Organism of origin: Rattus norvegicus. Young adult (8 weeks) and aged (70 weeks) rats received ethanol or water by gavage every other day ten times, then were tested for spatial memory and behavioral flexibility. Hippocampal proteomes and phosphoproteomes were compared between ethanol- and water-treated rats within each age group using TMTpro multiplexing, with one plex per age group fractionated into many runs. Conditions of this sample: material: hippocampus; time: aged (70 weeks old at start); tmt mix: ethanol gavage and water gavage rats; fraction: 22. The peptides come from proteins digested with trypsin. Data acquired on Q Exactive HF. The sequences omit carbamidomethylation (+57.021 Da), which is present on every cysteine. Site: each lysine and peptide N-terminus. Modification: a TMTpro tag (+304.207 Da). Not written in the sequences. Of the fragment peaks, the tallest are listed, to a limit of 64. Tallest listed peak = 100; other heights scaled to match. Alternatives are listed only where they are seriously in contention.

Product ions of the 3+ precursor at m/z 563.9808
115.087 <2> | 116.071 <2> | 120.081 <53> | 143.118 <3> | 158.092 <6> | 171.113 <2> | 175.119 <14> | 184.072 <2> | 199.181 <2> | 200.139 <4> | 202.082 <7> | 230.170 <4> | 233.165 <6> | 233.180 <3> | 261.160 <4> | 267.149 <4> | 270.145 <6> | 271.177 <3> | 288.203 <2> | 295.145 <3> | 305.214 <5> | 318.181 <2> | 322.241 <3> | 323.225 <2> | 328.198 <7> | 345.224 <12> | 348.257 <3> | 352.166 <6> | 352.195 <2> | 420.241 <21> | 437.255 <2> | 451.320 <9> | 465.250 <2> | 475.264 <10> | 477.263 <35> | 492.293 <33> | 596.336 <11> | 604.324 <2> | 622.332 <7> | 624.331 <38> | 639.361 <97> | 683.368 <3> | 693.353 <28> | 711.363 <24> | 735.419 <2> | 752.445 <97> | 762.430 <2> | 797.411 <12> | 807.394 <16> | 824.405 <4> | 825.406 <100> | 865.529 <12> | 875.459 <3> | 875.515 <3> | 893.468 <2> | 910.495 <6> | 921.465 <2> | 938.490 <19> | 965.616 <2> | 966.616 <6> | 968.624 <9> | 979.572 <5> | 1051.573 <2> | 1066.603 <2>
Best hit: N[+0.9840]GFSNILFFGLR [confident]
Calculated monoisotopic mass: 1688.9211 Da | Share of listed intensity explained: 91% | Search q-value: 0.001 | Measured neutral mass: 1688.921 Da | Order taken from the database: none
Fragment annotation:
115.087 <2> <?> | 116.071 <2> <?> | 120.081 <53> <imm F> | 143.118 <3> <internal-GL-CO> | 158.092 <6> <y1-NH3> | 171.113 <2> <internal-GL> | 175.119 <14> <y1> | 184.072 <2> <internal-SN-H2O> | 199.181 <2> <?> | 200.139 <4> <?> | 202.082 <7> <internal-SN> | 230.170 <4> <?> | 233.165 <6> <internal-LF-CO> | 233.180 <3> <?> | 261.160 <4> <internal-LF> | 267.149 <4> <internal-FF-CO> | 270.145 <6> <?> | 271.177 <3> <y2-NH3> | 288.203 <2> <y2> | 295.145 <3> <internal-FF> | 305.214 <5> <tag ion> | 318.181 <2> <internal-FGL> | 322.241 <3> <?> | 323.225 <2> <?> | 328.198 <7> <y3-NH3> | 345.224 <12> <y3> | 348.257 <3> <?> | 352.166 <6> <internal-FFG> | 352.195 <2> <?> | 420.241 <21> <b1> | 437.255 <2> <?> | 451.320 <9> <?> | 465.250 <2> <internal-LFFG> | 475.264 <10> <y4-NH3> | 477.263 <35> <b2> | 492.293 <33> <y4> | 596.336 <11> <a3> | 604.324 <2> <?> | 622.332 <7> <y5-NH3> | 624.331 <38> <b3> | 639.361 <97> <y5> | 683.368 <3> <a4> | 693.353 <28> <b4-H2O> | 711.363 <24> <b4> | 735.419 <2> <y6-NH3> | 752.445 <97> <y6> | 762.430 <2> <?> | 797.411 <12> <a5> | 807.394 <16> <b5-H2O> | 824.405 <4> <?> | 825.406 <100> <b5> | 865.529 <12> <y7> | 875.459 <3> <?> | 875.515 <3> <?> | 893.468 <2> <?> | 910.495 <6> <a6> | 921.465 <2> <b6-NH3> | 938.490 <19> <b6> | 965.616 <2> <?> | 966.616 <6> <?> | 968.624 <9> <?> | 979.572 <5> <y8> | 1051.573 <2> <b7> | 1066.603 <2> <y9>